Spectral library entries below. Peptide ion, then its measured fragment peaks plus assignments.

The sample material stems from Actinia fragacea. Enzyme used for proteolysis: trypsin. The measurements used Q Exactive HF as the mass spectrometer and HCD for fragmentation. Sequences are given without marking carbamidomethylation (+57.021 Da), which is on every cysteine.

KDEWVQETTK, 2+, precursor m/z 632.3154
101.07	10	imm. Q
101.11	9	a1
102.06	6	imm. E
110.07	9	?
129.10	100	y1-H2O
130.09	17	y1-NH3
136.08	7	?
147.11	33	y1
159.09	9	imm. W
175.12	7	?
209.09	6	?
226.12	17	b2-H2O
227.10	11	b2-NH3
244.13	20	b2
248.16	23	y2
258.11	7	int. QE
260.11	9	?
349.21	23	y3
355.16	7	b3-H2O
357.18	9	int. VQE
373.17	10	b3
374.20	7	?
431.16	12	int. DEW
445.19	6	?
460.24	6	y4-H2O
478.25	16	y4
530.22	7	int. DEWV
588.30	7	y5-H2O
589.28	11	y5-NH3
606.31	30	y5
623.31	9	prec-H2O++
623.80	26	prec-NH3++
658.32	13	b5
705.38	34	y6
891.46	28	y7
915.42	8	b7
1002.49	7	y8-H2O
1020.50	30	y8
1117.52	10	b9
1135.53	53	y9
Certainty: 0.99

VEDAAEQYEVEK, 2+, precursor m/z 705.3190
102.05	28	imm. E
110.07	27	?
120.08	32	?
129.10	95	y1-H2O
147.11	34	y1
201.09	40	?
201.12	62	a2
226.08	17	?
228.13	32	?
229.12	59	b2
235.11	100	?
243.11	53	?
258.11	20	int. DAA
260.11	19	?
261.09	21	?
263.10	35	?
276.15	18	y2
278.12	21	?
314.17	18	?
316.11	15	int. EDA
344.14	25	b3
357.12	16	?
358.16	28	int. EVE
375.13	18	?
392.16	19	?
428.21	17	?
501.25	21	?
521.18	21	?
538.26	16	?
585.30	17	?
667.32	16	y5
795.38	18	y6
833.38	26	?
904.42	30	?
924.43	23	y7
995.46	24	y8
1001.51	35	?
1018.46	27	?
1169.58	41	?
1181.52	49	y10
Certainty: 0.99

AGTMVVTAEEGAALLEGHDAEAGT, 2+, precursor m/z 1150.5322
212.10	19	b3-H2O
230.11	34	b3
250.08	34	?
285.15	18	?
303.77	17	?
303.79	17	?
333.16	18	a4
343.14	29	b4-H2O
361.15	58	b4
384.22	23	?
389.18	18	int. GTMV
415.20	24	?
432.23	54	a5
442.21	54	b5-H2O
460.22	84	b5
473.20	33	?
510.19	18	?
541.28	30	b6-H2O
559.29	29	b6
614.29	18	?
642.32	28	b7-H2O
700.28	27	y7
702.31	23	?
713.36	19	b8-H2O
757.30	54	y8
815.38	39	?
886.34	35	y9
936.44	23	?
999.43	52	y10
1112.51	28	y11
1183.55	25	y12
1264.56	18	?
1311.61	77	y14
1440.65	34	y15
1494.67	20	?
1569.69	46	y16
1640.74	57	y17
1741.78	100	y18
1840.85	53	y19
1841.83	25	?
Certainty: 0.99

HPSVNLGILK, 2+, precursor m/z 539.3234
110.07	100	imm. H
120.08	7	?
129.10	27	y1-H2O
130.09	19	y1-NH3
147.11	36	y1
184.11	7	?
195.08	18	?
200.14	7	?
212.10	38	?
226.12	11	?
235.12	53	b2
244.16	7	?
260.20	24	y2
292.09	17	?
301.19	23	?
309.12	16	?
320.19	17	?
325.19	7	?
326.14	9	?
335.17	8	?
414.27	14	?
430.30	8	y4
470.79	18	y9++
482.28	14	?
522.28	22	?
530.32	36	prec-H2O++
542.33	9	?
639.38	100	?
657.43	8	y6
681.39	6	?
687.36	13	b7-H2O
705.36	21	b7
752.46	30	?
756.49	8	y7
800.44	17	b8-H2O
818.45	16	b8
843.53	26	y8
866.50	18	?
913.52	6	b9-H2O
940.58	44	y9
Certainty: 0.99